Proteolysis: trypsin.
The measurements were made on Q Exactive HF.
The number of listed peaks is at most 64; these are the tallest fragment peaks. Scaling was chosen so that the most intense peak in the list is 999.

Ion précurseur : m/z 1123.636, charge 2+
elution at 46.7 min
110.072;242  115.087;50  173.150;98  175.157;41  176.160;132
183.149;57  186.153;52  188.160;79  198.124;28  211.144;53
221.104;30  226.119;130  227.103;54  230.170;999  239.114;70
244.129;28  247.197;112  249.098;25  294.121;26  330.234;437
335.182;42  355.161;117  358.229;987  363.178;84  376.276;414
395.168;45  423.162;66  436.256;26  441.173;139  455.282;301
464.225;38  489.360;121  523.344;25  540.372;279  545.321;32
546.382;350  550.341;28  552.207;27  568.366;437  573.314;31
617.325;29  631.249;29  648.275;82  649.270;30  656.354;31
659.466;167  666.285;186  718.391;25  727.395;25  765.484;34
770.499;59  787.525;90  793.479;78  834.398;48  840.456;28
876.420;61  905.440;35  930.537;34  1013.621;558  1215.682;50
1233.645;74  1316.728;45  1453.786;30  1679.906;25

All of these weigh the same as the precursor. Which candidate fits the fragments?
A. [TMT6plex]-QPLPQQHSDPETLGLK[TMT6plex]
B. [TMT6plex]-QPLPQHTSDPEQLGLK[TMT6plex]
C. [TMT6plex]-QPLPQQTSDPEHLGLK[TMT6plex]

The answer is B. A count of matched b and y ions gives 11 for A, 17 for B and 10 for C.

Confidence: 99%
Annotation:
110.072  imm H
183.149  internal PL-CO
198.124  internal PQ-CO
211.144  internal PL
221.104  internal HT-H2O
226.119  internal PQ
227.103  internal PE
230.170  intact tag
239.114  internal HT
330.234  a1
355.161  internal PEQ
358.229  b1
363.178  internal PQH
376.276  y1
436.256  internal PLPQ
441.173  internal HTSD
455.282  b2
464.225  internal PQHT
489.360  y2
540.372  a3
546.382  y3
568.366  b3
573.314  internal PLPQH
617.325  b9++
659.466  y4
666.285  internal PQHTSD
718.391  y11-H2O++
727.395  y11++
765.484  a5
770.499  y5-NH3
787.525  y5
793.479  b5
930.537  b6
1013.621  y7
1215.682  y9
1233.645  b9
1316.728  y10
1453.786  y11